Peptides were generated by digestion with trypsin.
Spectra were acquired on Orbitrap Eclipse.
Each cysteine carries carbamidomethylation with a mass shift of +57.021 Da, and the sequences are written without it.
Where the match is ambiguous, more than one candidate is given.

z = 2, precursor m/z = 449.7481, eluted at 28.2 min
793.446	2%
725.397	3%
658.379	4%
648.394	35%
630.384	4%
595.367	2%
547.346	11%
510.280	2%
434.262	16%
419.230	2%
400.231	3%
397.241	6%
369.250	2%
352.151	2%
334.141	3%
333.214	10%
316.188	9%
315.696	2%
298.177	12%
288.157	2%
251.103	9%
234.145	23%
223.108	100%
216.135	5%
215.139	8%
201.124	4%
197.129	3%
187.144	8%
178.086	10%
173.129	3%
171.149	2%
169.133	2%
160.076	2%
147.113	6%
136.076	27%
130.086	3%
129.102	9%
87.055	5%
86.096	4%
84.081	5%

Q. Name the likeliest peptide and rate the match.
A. SYTLTVSK (0.99)

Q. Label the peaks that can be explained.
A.
84.081 → imm(K-NH3)
86.096 → imm(L/I)
129.102 → y1-H2O
130.086 → y1-NH3
136.076 → imm(Y)
147.113 → y1
173.129 → int. TV-CO
187.144 → int. TL-CO
197.129 → int. TL-H2O
201.124 → int. TV
215.139 → int. TL
216.135 → y2-H2O
223.108 → a2
234.145 → y2
251.103 → b2
288.157 → int. TVS
315.696 → y6-H2O 2+
316.188 → y3-NH3
333.214 → y3
334.141 → b3-H2O
352.151 → b3
434.262 → y4
547.346 → y5
630.384 → y6-H2O
648.394 → y6
793.446 → y7-H2O

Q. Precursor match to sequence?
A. Using the theoretical m/z of 449.7477, one obtains an error of +1.0 ppm.

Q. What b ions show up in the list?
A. b2 and b3.

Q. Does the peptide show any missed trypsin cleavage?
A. No, none.

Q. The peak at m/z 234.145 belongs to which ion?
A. m/z 234.145, ion y2, the last 2 residues (SK), charge 1+.